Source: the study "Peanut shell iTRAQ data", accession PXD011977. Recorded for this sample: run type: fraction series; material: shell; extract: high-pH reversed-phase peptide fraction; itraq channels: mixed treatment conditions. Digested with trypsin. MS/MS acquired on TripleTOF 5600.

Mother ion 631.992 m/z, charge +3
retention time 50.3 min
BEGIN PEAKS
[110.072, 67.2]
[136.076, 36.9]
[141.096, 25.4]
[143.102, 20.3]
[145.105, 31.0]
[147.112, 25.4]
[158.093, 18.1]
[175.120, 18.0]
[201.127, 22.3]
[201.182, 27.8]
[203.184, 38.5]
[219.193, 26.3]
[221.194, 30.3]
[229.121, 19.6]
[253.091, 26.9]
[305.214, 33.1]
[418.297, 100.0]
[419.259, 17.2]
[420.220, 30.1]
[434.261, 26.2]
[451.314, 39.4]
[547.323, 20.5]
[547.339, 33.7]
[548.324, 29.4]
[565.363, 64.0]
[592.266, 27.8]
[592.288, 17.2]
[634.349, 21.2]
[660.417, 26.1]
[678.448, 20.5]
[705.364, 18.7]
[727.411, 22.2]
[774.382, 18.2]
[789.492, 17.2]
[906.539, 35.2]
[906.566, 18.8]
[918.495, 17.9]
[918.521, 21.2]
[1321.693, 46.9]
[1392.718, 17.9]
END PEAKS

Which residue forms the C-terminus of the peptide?
It is arginine (R).

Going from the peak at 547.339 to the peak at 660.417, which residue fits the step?
Observed 113.078, residue mass 113.084, matched to leucine or isoleucine (L/I).

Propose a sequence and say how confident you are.
[+304.2054]-ELLEELASLGDTSGR (confidence 99%)

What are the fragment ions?
y1-NH3 at 158.09 | y1 at 175.12 | cleaved tag at 305.21 | y4 at 420.22 | b1 at 434.26 | b2 at 547.34 | y6 at 592.27 | b3 at 660.42 | y7 at 705.36 | y8-H2O at 774.38 | b5 at 918.52